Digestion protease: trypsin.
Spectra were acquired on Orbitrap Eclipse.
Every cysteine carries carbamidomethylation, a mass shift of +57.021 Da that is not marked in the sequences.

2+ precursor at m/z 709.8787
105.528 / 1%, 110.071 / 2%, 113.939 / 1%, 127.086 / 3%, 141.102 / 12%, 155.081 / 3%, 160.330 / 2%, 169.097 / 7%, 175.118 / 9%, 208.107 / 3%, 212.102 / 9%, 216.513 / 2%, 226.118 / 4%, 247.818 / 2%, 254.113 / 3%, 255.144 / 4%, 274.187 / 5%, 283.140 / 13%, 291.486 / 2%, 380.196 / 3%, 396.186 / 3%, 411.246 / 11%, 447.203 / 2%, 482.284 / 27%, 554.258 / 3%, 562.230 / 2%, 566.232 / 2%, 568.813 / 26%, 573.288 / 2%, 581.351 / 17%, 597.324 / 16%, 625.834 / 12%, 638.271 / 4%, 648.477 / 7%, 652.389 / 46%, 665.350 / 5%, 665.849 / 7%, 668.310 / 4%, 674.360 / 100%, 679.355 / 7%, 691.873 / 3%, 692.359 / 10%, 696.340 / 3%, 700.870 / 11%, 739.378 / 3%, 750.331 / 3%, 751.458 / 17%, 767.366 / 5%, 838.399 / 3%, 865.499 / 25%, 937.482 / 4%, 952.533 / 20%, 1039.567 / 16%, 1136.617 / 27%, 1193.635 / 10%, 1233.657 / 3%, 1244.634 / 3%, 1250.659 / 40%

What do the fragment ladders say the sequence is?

Precursor neutral mass is 1417.743 Da (m/z 709.8787, charge state 2+).

The y ions, taken from the C-terminus, build up from water plus a proton (19.018):
y1 175.118: +156.100 = R
y2 274.187: +99.069 = V
y3 411.246: +137.059 = H
y4 482.284: +71.038 = A
y5 581.351: +99.067 = V
y6 652.389: +71.038 = A
y7 751.458: +99.069 = V
y8 865.499: +114.041 = N
y9 952.533: +87.034 = S
y10 1039.567: +87.034 = S
y11 1136.617: +97.050 = P
y12 1193.635: +57.018 = G
y13 1250.659: +57.024 = G
From: last y ion; to: whole peptide (MH+); difference: 168.09 = maybe A + P; order not shown

b ladder (N-terminus first), start = proton (1.007):
b2 169.097: +168.090 = maybe A + P; order not shown
b3 226.118: +57.021 = G
b4 283.140: +57.022 = G
b5 380.196: +97.056 = P
b7 554.258: +174.062 = possibly S + S
b9 767.366: +213.108 = maybe G + R, or N + V; order not shown
b10 838.399: +71.033 = A
b11 937.482: +99.083 = V
b(n) 1244.634: +307.152 = a gap of unknown composition
MH+ less water exceeds the last b ion by 156.11, corresponding to R

Reading, N- to C-terminus: <168.090>GGPSSNVAVAHVR (unresolved stretches are given as masses).

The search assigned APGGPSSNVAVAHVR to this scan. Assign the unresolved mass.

168.090 Da is AP, whose residues add up to 168.090.
Calculated mass 1417.743 Da; observed 1417.743 Da.

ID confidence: 0.99
Fragment assignments: 110.071 -> imm. H, 127.086 -> internal PG-CO, 141.102 -> a2, 155.081 -> internal PG, 169.097 -> b2, 175.118 -> y1, 208.107 -> b3-H2O, 212.102 -> internal PGG, 226.118 -> b3, 255.144 -> a4, 274.187 -> y2, 283.140 -> b4, 380.196 -> b5, 396.186 -> internal PGGPS, 411.246 -> y3, 482.284 -> y4, 554.258 -> b7, 568.813 -> y11(2+), 573.288 -> b13(2+), 581.351 -> y5, 597.324 -> y12(2+), 625.834 -> y13(2+), 652.389 -> y6, 665.350 -> y14-H2O(2+), 665.849 -> y14-NH3(2+), 674.360 -> y14(2+), 700.870 -> p-H2O(2+), 739.378 -> a9, 751.458 -> y7, 767.366 -> b9, 838.399 -> b10, 865.499 -> y8, 937.482 -> b11, 952.533 -> y9, 1039.567 -> y10, 1136.617 -> y11, 1193.635 -> y12, 1244.634 -> b14, 1250.659 -> y13